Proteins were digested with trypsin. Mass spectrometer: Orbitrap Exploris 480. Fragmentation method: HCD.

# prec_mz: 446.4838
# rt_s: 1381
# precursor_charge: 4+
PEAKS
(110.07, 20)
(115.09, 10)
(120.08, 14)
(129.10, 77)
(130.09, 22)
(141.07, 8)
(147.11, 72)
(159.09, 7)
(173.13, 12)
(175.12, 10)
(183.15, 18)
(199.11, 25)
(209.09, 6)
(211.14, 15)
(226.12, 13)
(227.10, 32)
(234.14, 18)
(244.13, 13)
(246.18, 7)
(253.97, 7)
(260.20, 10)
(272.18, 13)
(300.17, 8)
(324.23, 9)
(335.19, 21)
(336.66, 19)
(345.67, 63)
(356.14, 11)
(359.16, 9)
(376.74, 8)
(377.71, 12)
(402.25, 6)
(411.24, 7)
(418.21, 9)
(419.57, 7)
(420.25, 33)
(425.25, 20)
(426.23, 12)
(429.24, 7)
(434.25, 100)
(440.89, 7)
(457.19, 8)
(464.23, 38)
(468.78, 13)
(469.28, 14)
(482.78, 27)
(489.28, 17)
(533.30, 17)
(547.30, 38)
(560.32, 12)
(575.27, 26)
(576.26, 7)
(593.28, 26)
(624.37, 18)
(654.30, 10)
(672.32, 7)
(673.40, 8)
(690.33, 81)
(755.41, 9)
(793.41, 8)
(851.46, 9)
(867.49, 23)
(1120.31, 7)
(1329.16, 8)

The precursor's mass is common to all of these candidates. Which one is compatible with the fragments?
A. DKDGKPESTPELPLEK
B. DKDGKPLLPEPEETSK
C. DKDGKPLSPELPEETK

B, peptide DKDGKPLLPEPEETSK. Matching b and y ions: 3 for A, 14 for B and 4 for C.

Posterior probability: 99%
Fragment assignments:
434.25,b8²⁺
690.33,y6
129.10,y1-H2O
147.11,y1
345.67,y6²⁺
464.23,y4
547.30,b10²⁺
227.10,b2-NH3
482.78,b9²⁺
593.28,y5
575.27,y5-H2O
867.49,b8
130.09,y1-NH3
335.19,y3
425.25,b8-H2O²⁺
336.66,y6-H2O²⁺
183.15,int PL-CO
234.14,y2
211.14,int PL
226.12,b2-H2O
244.13,b2
377.71,b7²⁺
356.14,int EPE
359.16,b3
324.23,int PLL
457.19,int PEET
429.24,int KDGK
672.32,y6-H2O
159.09,y3-H2O²⁺